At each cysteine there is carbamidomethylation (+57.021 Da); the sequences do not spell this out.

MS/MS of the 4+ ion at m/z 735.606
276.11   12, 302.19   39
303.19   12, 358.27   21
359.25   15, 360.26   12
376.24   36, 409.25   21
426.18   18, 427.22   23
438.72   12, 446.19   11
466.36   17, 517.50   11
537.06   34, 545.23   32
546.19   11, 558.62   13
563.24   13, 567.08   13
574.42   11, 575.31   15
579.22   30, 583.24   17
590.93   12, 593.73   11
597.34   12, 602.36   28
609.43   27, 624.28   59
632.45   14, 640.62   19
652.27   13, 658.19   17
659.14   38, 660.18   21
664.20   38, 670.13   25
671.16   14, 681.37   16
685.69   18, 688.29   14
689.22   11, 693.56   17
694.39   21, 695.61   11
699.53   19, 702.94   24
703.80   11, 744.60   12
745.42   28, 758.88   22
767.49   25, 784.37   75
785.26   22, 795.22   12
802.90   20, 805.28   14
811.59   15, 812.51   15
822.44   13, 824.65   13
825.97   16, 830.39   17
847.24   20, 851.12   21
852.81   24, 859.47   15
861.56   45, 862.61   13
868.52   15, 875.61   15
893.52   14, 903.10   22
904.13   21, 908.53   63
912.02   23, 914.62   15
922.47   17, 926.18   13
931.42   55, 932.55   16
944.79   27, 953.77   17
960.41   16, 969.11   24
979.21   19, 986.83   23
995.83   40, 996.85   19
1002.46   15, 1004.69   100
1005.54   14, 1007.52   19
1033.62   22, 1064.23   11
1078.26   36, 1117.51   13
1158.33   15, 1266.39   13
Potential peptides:
1. LTPHIDNLEVANSFAVTNAFCSQFSR with an M+1 precursor [0.85]
Modifications: only the fixed ones; Elemental formula: C129H196N36O41S; Theoretical neutral mass: 2937.4079 Da; Matched intensity: 31%; Cleavages seen: 12 of 25; Order not fixed by the main ion series: L1-E9, V10-A11, F14-V16, F24-R26
Peak identities: 409.25 = y3; 517.50 = b9++; 537.06 = y4; 602.36 = b11++; 624.28 = y5; 702.94 = b13++; 784.37 = y6; 785.26 = y6 isotope; 811.59 = y14++; 861.56 = b16++; 868.52 = y15++; 912.02 = b17++; 931.42 = y7; 932.55 = y7 isotope; 953.77 = y17++; 969.11 = b18++; 1002.46 = y8; 1004.69 = b19++; 1033.62 = b9; 1078.26 = b20++; 1158.33 = b21++

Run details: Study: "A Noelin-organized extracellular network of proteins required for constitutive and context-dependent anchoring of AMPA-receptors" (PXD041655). The study's record names Mus musculus and Rattus norvegicus. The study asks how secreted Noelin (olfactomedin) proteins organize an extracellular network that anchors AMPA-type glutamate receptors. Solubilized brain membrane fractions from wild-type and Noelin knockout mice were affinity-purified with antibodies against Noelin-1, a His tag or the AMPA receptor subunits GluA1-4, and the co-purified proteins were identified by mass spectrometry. Proteolysis was carried out with trypsin. Method used for fragmentation: CID. Low-resolution MS/MS; allow 0.5 m/z on fragment masses.